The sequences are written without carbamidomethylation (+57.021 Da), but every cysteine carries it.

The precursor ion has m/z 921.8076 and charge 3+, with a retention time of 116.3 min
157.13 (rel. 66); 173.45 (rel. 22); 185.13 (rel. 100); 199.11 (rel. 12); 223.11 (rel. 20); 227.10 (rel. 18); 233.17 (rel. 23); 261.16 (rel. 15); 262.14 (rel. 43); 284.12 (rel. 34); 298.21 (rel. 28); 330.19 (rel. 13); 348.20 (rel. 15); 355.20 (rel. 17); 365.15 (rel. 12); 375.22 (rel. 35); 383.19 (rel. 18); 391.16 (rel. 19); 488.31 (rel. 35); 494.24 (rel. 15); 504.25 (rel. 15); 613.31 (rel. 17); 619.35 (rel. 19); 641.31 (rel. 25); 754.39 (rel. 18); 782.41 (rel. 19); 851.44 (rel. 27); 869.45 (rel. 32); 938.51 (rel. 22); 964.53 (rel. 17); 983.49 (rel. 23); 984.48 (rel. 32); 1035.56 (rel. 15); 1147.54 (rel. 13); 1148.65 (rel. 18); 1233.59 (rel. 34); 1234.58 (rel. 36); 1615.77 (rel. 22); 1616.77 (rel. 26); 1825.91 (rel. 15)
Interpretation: LALFENIHPIPEGVSYNSYMLLDK (confidence 0.99)
Monoisotopic mass: 2762.3989 Da | Explained intensity: 81% | Source protein: Metallo-beta-lactamase domain protein (HMPREF0397_1186, D5RDA1) | Protein's organism: Fusobacterium nucleatum
Assignments:
157.13 (rel. 66) a2; 173.45 (rel. 22) ?; 185.13 (rel. 100) b2; 199.11 (rel. 12) internal-PE-CO; 223.11 (rel. 20) ?; 227.10 (rel. 18) internal-PE; 233.17 (rel. 23) internal-LF-CO; 261.16 (rel. 15) internal-LF; 262.14 (rel. 43) y2; 284.12 (rel. 34) internal-PEG; 298.21 (rel. 28) b3; 330.19 (rel. 13) ?; 348.20 (rel. 15) internal-IHP; 355.20 (rel. 17) ?; 365.15 (rel. 12) internal-SYN; 375.22 (rel. 35) y3; 383.19 (rel. 18) y6-NH3^2+; 391.16 (rel. 19) internal-FEN; 488.31 (rel. 35) y4; 494.24 (rel. 15) internal-ENIH; 504.25 (rel. 15) internal-LFEN; 613.31 (rel. 17) ?; 619.35 (rel. 19) y5; 641.31 (rel. 25) ?; 754.39 (rel. 18) ?; 782.41 (rel. 19) y6; 851.44 (rel. 27) y7-H2O; 869.45 (rel. 32) y7; 938.51 (rel. 22) b8; 964.53 (rel. 17) ?; 983.49 (rel. 23) y8; 984.48 (rel. 32) ?; 1035.56 (rel. 15) b9; 1147.54 (rel. 13) ?; 1148.65 (rel. 18) b10; 1233.59 (rel. 34) y10; 1234.58 (rel. 36) y10 isotope; 1615.77 (rel. 22) y14; 1616.77 (rel. 26) y14 isotope; 1825.91 (rel. 15) y16

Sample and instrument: Sampled organism(s): Fusobacterium nucleatum subsp. nucleatum ATCC 23726. Sample details: strain: ATCC 23726; material: cells; genome: NZ_CP028109.1. The digesting enzyme was trypsin. The spectra come from Orbitrap Fusion, and fragmentation was by HCD.